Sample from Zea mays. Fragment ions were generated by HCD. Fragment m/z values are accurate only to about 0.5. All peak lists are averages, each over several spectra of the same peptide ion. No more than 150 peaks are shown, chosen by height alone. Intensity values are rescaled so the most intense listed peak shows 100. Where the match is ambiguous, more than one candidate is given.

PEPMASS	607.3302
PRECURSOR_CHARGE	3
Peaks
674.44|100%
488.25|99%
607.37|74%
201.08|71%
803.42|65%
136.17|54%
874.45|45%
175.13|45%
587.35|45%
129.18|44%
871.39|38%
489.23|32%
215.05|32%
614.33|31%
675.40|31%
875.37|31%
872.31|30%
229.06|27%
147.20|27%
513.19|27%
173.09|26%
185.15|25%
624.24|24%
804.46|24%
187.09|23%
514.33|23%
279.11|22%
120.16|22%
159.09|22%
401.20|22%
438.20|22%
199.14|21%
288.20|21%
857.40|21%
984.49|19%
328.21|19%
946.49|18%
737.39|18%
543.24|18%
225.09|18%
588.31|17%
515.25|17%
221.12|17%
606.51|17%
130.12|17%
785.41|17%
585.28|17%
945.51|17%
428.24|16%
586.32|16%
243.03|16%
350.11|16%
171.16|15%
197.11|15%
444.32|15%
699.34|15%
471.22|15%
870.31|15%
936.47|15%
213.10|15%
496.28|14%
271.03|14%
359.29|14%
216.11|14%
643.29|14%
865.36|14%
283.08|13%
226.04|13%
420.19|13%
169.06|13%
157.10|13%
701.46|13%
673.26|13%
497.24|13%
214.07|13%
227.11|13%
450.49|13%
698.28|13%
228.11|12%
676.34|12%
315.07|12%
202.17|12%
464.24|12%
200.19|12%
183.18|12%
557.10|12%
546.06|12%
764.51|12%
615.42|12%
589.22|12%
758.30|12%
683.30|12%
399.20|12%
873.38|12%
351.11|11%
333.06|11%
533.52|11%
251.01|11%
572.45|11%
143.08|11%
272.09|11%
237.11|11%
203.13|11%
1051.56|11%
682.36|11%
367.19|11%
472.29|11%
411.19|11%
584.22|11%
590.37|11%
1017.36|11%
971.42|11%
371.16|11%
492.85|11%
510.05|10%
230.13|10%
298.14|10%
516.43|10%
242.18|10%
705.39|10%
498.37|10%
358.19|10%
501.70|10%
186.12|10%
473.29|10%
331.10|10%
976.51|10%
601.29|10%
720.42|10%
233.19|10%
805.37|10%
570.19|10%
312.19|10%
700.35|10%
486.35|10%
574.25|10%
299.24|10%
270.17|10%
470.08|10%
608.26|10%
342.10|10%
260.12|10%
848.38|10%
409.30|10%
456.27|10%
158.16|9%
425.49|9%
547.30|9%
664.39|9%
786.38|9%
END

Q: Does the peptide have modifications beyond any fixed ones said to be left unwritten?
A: None.

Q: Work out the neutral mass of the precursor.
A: 1818.969 Da, from (m/z − 1.00728) × 3.

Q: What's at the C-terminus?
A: The residue is arginine (R).

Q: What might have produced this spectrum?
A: SKDLVASSSAAESVSLLR [confident]

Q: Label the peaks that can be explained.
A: 175.13 = y1, 288.20 = y2, 401.20 = y3, 201.08 = y3^2, 488.25 = y4, 587.35 = y5, 674.44 = y6, 803.42 = y7, 874.45 = y8, 945.51 = y9, 331.10 = b3, 543.24 = b5, 614.33 = b6, 946.49 = b10, 270.17 = y2-H2O, 683.30 = b7-H2O, 857.40 = y8-NH3 or b9-H2O, 489.23 = y4 iso1, 588.31 = y5 iso1, 615.42 = b6 iso1, 675.40 = y6 iso1, 804.46 = y7 iso1

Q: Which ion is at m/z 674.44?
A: It is y6 at m/z 674.44: the last 6 residues (SVSLLR), charge 1+.

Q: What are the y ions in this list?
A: y1, y2, y3, y4, y5, y6, y7, y8 and y9.